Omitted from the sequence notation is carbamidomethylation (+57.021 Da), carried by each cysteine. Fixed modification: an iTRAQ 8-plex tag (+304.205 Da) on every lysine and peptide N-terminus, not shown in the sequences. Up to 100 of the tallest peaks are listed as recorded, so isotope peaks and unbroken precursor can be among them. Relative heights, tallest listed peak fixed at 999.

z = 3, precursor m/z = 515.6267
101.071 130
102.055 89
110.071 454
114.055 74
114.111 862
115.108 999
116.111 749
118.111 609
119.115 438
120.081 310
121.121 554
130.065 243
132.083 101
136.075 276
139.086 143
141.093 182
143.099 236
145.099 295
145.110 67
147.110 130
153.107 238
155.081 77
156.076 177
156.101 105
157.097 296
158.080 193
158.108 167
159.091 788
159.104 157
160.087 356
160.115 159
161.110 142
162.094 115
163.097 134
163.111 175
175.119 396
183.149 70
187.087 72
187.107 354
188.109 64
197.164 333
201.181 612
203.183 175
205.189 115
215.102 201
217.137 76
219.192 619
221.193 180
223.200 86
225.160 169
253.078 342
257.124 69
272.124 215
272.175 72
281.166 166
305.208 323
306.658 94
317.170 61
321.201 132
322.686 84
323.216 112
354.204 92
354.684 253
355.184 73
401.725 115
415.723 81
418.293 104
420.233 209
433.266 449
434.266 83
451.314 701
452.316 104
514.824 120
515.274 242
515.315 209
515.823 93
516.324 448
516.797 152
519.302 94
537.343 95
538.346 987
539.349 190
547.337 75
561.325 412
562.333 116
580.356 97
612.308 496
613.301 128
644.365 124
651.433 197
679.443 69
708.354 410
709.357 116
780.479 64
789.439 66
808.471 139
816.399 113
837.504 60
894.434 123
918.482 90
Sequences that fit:
* QQM[Oxidation]WISK	0.99
Modifications: oxidation on M3
Calculated monoisotopic mass: 1543.8642 Da
Error: -3.8 ppm
Cleavages seen: 6 of 6
Measured neutral mass: 1543.858 Da
Specificity: one end was not made by the enzyme
Peak labels: 101.07 is imm Q, 114.11 is reporter, 115.11 is reporter, 116.11 is reporter, 118.11 is reporter, 119.12 is reporter, 121.12 is reporter, 159.09 is imm W, 305.21 is intact tag, 433.27 is b1+, 434.27 is b1+ M+1, 451.31 is y1+, 452.32 is y1+ M+1, 538.35 is y2+, 539.35 is y2+ M+1, 561.33 is b2+, 562.33 is b2+ M+1, 644.37 is b3-CH4SO+, 651.43 is y3+, 708.35 is b3+, 709.36 is b3+ M+1, 837.50 is y4+, 894.43 is b4+

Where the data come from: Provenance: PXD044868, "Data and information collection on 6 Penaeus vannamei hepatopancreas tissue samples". Species sampled: Penaeus vannamei. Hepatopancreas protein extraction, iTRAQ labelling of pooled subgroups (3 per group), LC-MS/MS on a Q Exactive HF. The proteins underwent trypsin digestion. Spectra were acquired on Q Exactive HF.